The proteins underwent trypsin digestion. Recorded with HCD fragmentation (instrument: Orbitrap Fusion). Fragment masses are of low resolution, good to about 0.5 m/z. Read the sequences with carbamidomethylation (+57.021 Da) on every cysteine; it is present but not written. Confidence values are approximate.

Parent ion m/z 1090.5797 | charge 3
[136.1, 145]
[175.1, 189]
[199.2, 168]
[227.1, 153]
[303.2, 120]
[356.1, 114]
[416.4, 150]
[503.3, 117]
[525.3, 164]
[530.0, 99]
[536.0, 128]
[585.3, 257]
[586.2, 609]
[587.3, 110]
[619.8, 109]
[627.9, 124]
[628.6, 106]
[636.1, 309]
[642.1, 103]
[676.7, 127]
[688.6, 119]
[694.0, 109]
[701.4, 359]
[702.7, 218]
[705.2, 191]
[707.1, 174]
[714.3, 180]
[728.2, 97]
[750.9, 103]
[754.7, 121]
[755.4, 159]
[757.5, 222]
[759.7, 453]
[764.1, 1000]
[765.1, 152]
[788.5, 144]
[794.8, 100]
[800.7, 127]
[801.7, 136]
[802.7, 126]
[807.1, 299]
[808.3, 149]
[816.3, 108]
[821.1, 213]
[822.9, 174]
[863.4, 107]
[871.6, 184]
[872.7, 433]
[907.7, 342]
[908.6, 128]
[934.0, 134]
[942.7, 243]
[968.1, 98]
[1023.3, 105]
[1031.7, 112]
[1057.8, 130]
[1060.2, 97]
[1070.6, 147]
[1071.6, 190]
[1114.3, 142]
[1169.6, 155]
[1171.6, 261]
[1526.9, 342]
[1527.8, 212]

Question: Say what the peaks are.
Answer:
175.1	y1 +R
303.2	y2 +Q
416.4	y3 +L
586.2	y5 +GL
701.4	y6 +D
800.7	y7 +V
871.6	y8 +A
942.7	y9 +A
1057.8	y10 +D
1171.6	y11 +N
1526.9	y14 +PEE
764.1	y14++
227.1	b2 +LL
907.7	b9
1070.6	b10 +Y
536.0	b10++
1169.6	b11 +V
636.1	b12++ +T
759.7	b14++ +CS
816.3	b15++ +L
872.7	b16++ +L
807.1	b15-H2O++
199.2	a2
136.1	immonium Y
587.3	y5 iso1
908.6	b9 iso1
1527.8	y14 iso1

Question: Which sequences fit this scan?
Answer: LLRPGGTLVYVTCSLLPEENDAAVDGLLQR
Est. probability: 99%

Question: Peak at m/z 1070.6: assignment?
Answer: m/z 1070.6 is assigned as b10, that is, the first 10 residues (LLRPGGTLVY), charge 1+.

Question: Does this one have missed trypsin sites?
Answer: Zero missed sites.

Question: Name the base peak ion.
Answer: For m/z 764.1, the assignment is y14++: the last 14 residues (PEENDAAVDGLLQR), charge 2+.